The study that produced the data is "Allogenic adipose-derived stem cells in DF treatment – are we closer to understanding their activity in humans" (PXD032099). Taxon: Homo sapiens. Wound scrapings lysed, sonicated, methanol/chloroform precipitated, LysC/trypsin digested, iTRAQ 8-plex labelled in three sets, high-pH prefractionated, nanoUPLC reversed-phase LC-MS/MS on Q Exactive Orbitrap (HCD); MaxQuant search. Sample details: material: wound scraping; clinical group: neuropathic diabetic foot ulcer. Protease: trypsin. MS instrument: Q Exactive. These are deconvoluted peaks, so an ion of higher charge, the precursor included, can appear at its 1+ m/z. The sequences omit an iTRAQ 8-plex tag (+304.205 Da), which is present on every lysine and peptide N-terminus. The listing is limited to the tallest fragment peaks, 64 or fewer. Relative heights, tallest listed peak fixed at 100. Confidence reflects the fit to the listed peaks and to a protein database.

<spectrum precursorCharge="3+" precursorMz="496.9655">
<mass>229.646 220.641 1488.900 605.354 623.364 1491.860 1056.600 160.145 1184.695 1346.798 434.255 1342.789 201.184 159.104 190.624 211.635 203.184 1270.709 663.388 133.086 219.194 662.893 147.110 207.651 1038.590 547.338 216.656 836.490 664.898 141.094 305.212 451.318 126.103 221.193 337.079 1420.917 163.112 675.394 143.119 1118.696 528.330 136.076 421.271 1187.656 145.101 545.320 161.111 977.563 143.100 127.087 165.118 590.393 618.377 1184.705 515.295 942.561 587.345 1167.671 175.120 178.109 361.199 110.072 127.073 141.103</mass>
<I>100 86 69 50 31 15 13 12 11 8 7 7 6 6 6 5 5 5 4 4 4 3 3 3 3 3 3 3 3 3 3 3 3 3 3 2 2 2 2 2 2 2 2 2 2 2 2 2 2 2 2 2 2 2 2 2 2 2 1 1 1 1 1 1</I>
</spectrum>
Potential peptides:
  EIATYRK - 0.25
Measured neutral mass: 1487.875 Da
Assigned peaks:
- 136.076: imm. Y
- 305.212: intact tag
- 434.255: b1
- 451.318: y1
- 528.330: y6++
- 547.338: b2
- 618.377: b3
- 942.561: y5
- 1038.590: b6
- 1488.900: p